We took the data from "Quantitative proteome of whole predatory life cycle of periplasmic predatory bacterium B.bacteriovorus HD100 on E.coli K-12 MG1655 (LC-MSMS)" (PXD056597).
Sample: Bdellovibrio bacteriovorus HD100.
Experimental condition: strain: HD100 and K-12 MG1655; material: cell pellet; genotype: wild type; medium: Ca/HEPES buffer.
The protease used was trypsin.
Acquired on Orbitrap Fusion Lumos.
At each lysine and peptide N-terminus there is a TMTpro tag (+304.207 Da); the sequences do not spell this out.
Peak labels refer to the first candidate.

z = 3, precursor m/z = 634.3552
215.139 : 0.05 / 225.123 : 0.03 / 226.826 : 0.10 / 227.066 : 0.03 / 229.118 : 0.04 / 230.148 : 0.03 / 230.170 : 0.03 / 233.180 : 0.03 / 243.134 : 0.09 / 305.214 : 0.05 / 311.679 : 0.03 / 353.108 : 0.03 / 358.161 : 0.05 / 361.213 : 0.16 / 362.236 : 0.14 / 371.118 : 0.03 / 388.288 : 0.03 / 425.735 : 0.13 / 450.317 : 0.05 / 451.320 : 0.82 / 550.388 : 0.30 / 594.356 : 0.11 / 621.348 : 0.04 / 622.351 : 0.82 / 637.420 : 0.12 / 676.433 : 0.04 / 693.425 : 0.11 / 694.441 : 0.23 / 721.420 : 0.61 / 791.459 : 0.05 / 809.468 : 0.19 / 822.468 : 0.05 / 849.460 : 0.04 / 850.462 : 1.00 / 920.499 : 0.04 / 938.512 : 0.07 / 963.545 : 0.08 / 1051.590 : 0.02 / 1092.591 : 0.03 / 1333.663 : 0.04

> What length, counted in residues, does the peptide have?
Residues: 12.

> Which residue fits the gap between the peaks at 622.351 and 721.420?
Gap of 99.069 observed, consistent with residue mass 99.068 for valine (V).

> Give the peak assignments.
215.14 = internal EL-CO; 225.12 = internal EL-H2O; 229.12 = internal VE; 243.13 = internal EL; 305.21 = cleaved tag; 358.16 = internal LED; 362.24 = b1; 451.32 = y1; 550.39 = y2; 594.36 = a3; 622.35 = b3; 637.42 = y3; 676.43 = y4-H2O; 693.43 = a4; 694.44 = y4; 721.42 = b4; 791.46 = y5-H2O; 809.47 = y5; 822.47 = a5; 850.46 = b5; 920.50 = y6-H2O; 938.51 = y6; 963.55 = b6; 1051.59 = y7; 1092.59 = b7; 1333.66 = b10-H2O

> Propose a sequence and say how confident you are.
- GPYVELEDGSVK (99%)

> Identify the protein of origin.
Acetylornithine/succinyldiaminopimelate aminotransferase (argD, Q6MRF9), residues 74 to 85.